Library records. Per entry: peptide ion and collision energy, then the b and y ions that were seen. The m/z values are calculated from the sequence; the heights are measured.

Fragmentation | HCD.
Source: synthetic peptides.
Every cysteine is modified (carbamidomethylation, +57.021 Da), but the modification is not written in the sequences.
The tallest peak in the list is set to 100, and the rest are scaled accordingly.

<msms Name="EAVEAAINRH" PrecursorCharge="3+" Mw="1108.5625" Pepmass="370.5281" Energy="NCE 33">
<masses>156.077 201.087 213.614 270.156 300.155 305.675 312.178 341.193 405.714 426.221 539.305 610.342 681.379 810.422</masses>
<heights>94 22 3 20 9 29 12 19 6 100 62 57 38 15</heights>
<label>"y1" "b2" "y3++" "y4++" "b3" "y5++" "y2" "y6++" "y7++" "y3" "y4" "y5" "y6" "y7"</label>
</msms>

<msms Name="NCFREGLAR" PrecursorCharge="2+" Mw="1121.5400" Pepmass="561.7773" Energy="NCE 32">
<masses>175.119 246.156 275.081 351.206 416.262 422.149 424.741 504.756 545.304 578.250 707.293 877.398 948.436</masses>
<heights>100 9 33 3 42 6 16 11 36 15 13 25 52</heights>
<label>"y1" "y2" "b2" "y6++" "y4" "b3" "y7++" "y8++" "y5" "b4" "b5" "b7" "b8"</label>
</msms>

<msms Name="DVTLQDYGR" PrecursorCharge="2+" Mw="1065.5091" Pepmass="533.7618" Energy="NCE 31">
<masses>175.119 215.103 232.140 316.150 319.648 376.190 395.204 426.714 510.231 638.289 751.373 835.383 852.421</masses>
<heights>5 41 6 26 5 3 38 3 36 100 49 5 98</heights>
<label>"y1" "b2" "y2" "b3" "y5++" "y6++" "y3" "y7++" "y4" "y5" "y6" "b7" "y7"</label>
</msms>

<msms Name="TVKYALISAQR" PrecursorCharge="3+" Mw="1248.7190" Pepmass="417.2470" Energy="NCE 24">
<masses>175.119 201.123 231.127 287.669 303.178 338.705 374.215 461.247 525.309 563.319 574.331 676.403 789.487 921.515</masses>
<heights>3 4 6 5 8 3 16 100 5 14 22 45 3 1</heights>
<label>"y1" "b2" "y4++" "y5++" "y2" "b6++" "y3" "y4" "y9++" "b5" "y5" "b6" "b7" "y8"</label>
</msms>

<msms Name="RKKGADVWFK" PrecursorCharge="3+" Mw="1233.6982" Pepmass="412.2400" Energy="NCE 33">
<masses>147.113 207.153 235.664 271.182 285.203 294.181 328.696 378.230 413.298 470.320 471.269 480.261 541.357 544.804 579.329 656.384 694.356 755.452 765.393 822.414 941.532</masses>
<heights>98 23 8 25 18 66 60 70 24 8 38 42 14 18 21 100 18 66 5 13 19</heights>
<label>"y1" "b3++" "b4++" "b5++" "b2" "y2" "b6++" "b7++" "b3" "b4" "b8++" "y3" "b5" "b9++" "y4" "b6" "y5" "b7" "y6" "y7" "b8"</label>
</msms>

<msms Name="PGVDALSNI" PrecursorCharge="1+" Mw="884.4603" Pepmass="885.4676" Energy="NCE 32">
<masses>155.081 246.145 254.150 333.177 369.177 440.214 446.261 517.298 553.298 640.330 754.373</masses>
<heights>26 5 36 5 100 84 3 2 38 18 12</heights>
<label>"b2" "y2" "b3" "y3" "b4" "b5" "y4" "y5" "b6" "b7" "b8"</label>
</msms>

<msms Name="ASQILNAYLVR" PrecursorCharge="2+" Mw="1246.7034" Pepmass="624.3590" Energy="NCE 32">
<masses>159.076 175.119 274.187 287.135 387.271 400.219 513.303 550.335 621.372 698.383 735.415 848.499 961.583 1073.599 1089.641</masses>
<heights>6 16 9 41 13 18 3 21 22 1 74 100 43 2 5</heights>
<label>"b2" "y1" "y2" "b3" "y3" "b4" "b5" "y4" "y5" "b7" "y6" "y7" "y8" "b10" "y9"</label>
</msms>

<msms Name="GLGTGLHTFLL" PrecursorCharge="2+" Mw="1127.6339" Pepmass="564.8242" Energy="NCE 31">
<masses>132.102 171.113 228.134 245.186 329.182 630.361 636.346 737.394 800.466 884.462 901.514 958.536 997.547</masses>
<heights>79 71 22 50 10 22 7 18 32 91 14 100 54</heights>
<label>"y1" "b2" "b3" "y2" "b4" "y5" "b7" "b8" "y7" "b9" "y8" "y9" "b10"</label>
</msms>